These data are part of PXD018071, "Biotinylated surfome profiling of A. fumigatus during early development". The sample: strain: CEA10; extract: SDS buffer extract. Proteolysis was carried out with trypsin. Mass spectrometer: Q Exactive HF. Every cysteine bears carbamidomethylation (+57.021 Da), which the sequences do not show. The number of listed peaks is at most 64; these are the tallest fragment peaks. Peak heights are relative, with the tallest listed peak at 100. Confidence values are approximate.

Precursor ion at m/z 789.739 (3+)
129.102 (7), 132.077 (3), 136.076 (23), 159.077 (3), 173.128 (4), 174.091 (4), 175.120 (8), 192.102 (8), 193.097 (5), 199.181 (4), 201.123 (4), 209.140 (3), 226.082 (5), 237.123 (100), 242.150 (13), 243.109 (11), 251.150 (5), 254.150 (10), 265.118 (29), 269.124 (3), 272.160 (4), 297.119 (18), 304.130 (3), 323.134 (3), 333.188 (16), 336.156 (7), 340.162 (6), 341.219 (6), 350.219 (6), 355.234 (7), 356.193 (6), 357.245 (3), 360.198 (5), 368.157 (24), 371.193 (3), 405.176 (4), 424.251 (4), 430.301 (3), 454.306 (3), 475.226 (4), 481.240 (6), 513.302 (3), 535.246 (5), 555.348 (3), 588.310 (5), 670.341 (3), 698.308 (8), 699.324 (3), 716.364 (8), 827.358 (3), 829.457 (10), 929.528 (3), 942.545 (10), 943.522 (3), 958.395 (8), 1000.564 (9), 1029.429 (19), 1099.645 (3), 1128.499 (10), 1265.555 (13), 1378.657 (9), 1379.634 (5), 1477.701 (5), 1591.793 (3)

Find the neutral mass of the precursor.
Applying (m/z − 1.00728) × 3 yields 2366.195 Da.

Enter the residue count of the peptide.
Its length is 21 residues.

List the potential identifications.
1) TYASLLQLVLHVAMEYSDASR [99%]

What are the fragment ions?
mz,ion
175.120,y1
333.188,y3
535.246,y5
698.308,y6
827.358,y7
958.395,y8
1029.429,y9
1128.499,y10
1265.555,y11
1378.657,y12
1477.701,y13
265.118,b2
336.156,b3
405.176,b4-H2O
237.123,a2
159.077,AS internal
173.128,SL-CO internal
201.123,SL internal
242.150,LQ internal
251.150,LH internal
254.150,ASL-H2O internal
272.160,ASL internal
341.219,QLV internal
350.219,VLH internal
355.234,LLQ internal
454.306,LQLV internal
136.076,Y immonium

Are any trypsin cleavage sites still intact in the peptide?
Zero missed sites.

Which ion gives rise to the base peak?
At m/z 237.123 the ion is a2, which denotes the first 2 residues (TY), charge 1+, minus CO.

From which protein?
Nephrocystin 3-like N-terminal domain-containing protein (KXV57_000471, A0A9P8N8D5), residues 125 to 145.

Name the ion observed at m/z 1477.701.
m/z 1477.701 represents y13, namely the last 13 residues (VLHVAMEYSDASR), charge 1+.